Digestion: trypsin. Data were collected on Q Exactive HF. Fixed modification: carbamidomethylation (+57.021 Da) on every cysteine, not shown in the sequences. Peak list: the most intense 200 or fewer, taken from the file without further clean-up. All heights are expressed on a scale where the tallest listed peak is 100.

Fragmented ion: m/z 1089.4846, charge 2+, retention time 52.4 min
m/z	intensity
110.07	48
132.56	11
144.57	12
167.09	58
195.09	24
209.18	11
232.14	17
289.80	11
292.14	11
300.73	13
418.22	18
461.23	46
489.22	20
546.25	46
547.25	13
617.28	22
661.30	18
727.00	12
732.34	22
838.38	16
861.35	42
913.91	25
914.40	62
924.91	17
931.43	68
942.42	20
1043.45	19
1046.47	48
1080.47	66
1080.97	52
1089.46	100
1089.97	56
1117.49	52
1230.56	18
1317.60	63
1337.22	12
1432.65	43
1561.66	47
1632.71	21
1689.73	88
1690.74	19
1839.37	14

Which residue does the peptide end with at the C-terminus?
Arginine (R)

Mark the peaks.
y16 (1689.73) | y8 (931.43) | parent-H2O^2+ (1080.47) | y12 (1317.60) | y8-NH3 (914.40) | GH-CO internal (167.09) | parent-H2O^2+ 13C (1080.97) | y10 (1117.49) | y9 (1046.47) | imm H (110.07) | y14 (1561.66) | a4 (461.23) | b5 (546.25) | y13 (1432.65) | b8 (861.35) | y17^2+ (913.91) | GH internal (195.09) | y6 (732.34) | b6 (617.28) | y15 (1632.71) | y18^2+ (942.42) | b4 (489.22) | b10-H2O (1043.45) | y16 13C (1690.74) | y3 (418.22) | y5 (661.30) | y2 (232.14) | b5 13C (547.25)

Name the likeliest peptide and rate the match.
FFGHGAEDSLADQAANEWGR [99%]

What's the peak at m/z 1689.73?
The ion y16 gives the peak at m/z 1689.73; it corresponds to the last 16 residues (GAEDSLADQAANEWGR), charge 1+.

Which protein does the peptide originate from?
Serum amyloid A-1 protein (SAA1, P0DJI8), residues 86 to 105.

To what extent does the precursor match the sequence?
The m/z should be 1089.4854 in theory, so the error is -0.7 ppm.

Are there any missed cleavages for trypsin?
Zero missed sites.